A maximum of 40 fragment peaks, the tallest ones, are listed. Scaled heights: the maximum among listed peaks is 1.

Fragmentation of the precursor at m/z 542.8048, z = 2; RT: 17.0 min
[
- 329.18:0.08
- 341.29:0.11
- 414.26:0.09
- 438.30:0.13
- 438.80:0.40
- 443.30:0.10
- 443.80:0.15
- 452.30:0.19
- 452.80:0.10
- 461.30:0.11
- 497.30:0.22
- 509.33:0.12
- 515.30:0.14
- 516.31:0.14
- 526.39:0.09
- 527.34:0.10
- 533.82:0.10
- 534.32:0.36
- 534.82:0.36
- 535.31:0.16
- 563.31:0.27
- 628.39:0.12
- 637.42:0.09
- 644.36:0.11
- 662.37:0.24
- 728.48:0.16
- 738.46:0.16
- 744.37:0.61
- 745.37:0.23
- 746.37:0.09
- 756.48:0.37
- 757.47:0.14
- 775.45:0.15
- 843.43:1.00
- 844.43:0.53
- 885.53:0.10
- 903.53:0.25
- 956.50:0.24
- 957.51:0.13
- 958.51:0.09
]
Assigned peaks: [(329.18, "y(2)"), (341.29, "b(3)"), (509.33, "b(5)-NH3"), (526.39, "b(5)"), (533.82, "precursor-H2O^2"), (637.42, "b(6)-H2O"), (728.48, "a(7)"), (738.46, "b(7)-H2O"), (744.37, "y(6)"), (745.37, "y(6) isotope"), (756.48, "b(7)"), (757.47, "b(7) isotope"), (843.43, "y(7)"), (844.43, "y(7) isotope"), (885.53, "b(8)-H2O"), (903.53, "b(8)"), (956.50, "y(8)"), (957.51, "y(8) isotope")]
Best hit: KLVGKETFY, high
PTMs: none; Chemical formula: C52H81N11O14; Theoretical neutral mass: 1083.5964 Da; Mass error: -1.3 ppm; Backbone bonds with an ion: 6 of 8; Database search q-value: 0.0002; Source protein: Fas apoptotic inhibitory molecule 1 (FAIM, Q9NVQ4)

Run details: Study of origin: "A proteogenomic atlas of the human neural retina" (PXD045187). The sample originates from Homo sapiens. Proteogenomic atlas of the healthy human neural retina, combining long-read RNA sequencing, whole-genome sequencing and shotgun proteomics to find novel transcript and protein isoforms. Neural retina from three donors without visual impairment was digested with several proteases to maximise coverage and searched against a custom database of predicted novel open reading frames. Retina homogenised, reduced/alkylated, in-solution digestion with trypsin, chymotrypsin or LysC+AspN; Evosep One C18 (30 samples/day), timsTOF Pro 2, positive mode dda-PASEF. Conditions of this sample: material: neural retina; clinical group: healthy (no visual impairment). The proteins underwent chymotrypsin digestion. Data acquired on timsTOF Pro 2. Fragments were measured at unit resolution, so match them within 0.5 m/z.